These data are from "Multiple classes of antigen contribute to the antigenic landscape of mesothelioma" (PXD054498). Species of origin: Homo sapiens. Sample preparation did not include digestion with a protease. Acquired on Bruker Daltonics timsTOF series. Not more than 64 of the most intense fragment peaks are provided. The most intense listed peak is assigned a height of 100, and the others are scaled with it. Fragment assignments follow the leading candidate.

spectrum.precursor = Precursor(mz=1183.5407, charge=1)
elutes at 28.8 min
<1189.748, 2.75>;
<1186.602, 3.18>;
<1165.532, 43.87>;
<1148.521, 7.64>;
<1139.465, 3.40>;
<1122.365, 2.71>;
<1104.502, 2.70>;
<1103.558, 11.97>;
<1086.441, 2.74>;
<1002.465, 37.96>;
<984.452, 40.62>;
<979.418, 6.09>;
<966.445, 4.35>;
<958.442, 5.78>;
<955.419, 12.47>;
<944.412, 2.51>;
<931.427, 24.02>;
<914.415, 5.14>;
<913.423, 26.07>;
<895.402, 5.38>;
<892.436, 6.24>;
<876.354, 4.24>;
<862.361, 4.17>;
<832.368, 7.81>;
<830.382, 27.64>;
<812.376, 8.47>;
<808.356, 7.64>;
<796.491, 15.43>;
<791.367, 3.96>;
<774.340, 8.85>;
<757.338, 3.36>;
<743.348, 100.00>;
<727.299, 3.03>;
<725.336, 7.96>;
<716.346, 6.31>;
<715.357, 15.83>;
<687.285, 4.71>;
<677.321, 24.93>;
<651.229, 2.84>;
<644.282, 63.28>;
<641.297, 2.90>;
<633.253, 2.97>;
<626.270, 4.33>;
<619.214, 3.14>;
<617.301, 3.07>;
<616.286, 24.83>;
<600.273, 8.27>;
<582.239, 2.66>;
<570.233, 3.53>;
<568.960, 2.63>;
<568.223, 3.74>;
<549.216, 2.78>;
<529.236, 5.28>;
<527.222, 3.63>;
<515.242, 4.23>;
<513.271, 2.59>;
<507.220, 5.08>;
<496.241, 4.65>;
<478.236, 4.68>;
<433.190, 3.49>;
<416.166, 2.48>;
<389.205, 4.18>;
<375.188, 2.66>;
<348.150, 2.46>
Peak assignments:
- 743.348: b6
- 644.282: b5
- 1165.532: p-H2O
- 984.452: b9-H2O
- 1002.465: b9
- 830.382: b7
- 913.423: b8-H2O
- 677.321: y6
- 616.286: a5
- 931.427: b8
- 715.357: a6
- 955.419: y8
- 812.376: b7-H2O
- 725.336: b6-H2O
- 808.356: y7
- 914.415: b8-H2O M+1
- 507.220: b4
- 626.270: b5-H2O
- 515.242: internal VFMH
- 416.166: internal FMH
Proposed peptide: EVFMHVSTAY [high, 99%]
PTMs: none; Calculated mass: 1182.5379 Da; Precursor mass error: -3.8 ppm; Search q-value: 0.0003; Species: Homo sapiens